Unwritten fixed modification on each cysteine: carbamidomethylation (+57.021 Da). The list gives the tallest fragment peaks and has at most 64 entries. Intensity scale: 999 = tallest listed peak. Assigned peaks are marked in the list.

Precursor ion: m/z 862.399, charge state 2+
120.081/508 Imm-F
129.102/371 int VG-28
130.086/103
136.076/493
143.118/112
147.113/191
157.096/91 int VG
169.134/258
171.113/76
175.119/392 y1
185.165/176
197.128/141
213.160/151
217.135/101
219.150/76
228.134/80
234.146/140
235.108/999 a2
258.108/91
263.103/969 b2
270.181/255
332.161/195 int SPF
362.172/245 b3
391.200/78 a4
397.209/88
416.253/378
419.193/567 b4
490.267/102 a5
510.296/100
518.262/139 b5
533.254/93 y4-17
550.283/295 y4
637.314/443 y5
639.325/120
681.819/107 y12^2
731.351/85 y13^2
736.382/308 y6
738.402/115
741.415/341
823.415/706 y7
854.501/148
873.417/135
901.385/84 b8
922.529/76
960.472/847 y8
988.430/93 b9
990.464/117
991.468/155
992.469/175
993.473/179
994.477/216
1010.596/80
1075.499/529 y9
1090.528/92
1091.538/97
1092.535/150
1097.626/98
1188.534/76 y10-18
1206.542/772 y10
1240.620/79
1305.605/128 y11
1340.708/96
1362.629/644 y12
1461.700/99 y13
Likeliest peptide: DFVGVMDHSVSPFMR (confidence 0.99)
Mods: none | Calculated mass: 1722.7858 Da | Share of listed intensity explained: 65% | Bond coverage: 11 of 14 | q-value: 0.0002 | Protein match: Sulfotransferase (SULT1C, Q90WR6) | Position in protein: 255-269 | Species: Gallus gallus | Neutral mass: 1722.783 Da | Order not shown by the fragments: D1-F2, P12-M14

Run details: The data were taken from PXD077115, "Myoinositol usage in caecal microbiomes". Source species: Gallus gallus. Experimental condition: material: enrichment culture cell pellet from caecal digesta; treatment: 13C-labelled myo-inositol, 1 mM; dose: 1 mM; time: 8 hour incubation; medium: anaerobic minimal medium, 39 °C. The peptides result from digestion with trypsin. The mass spectrometer used was Q Exactive HF, with HCD as the fragmentation method.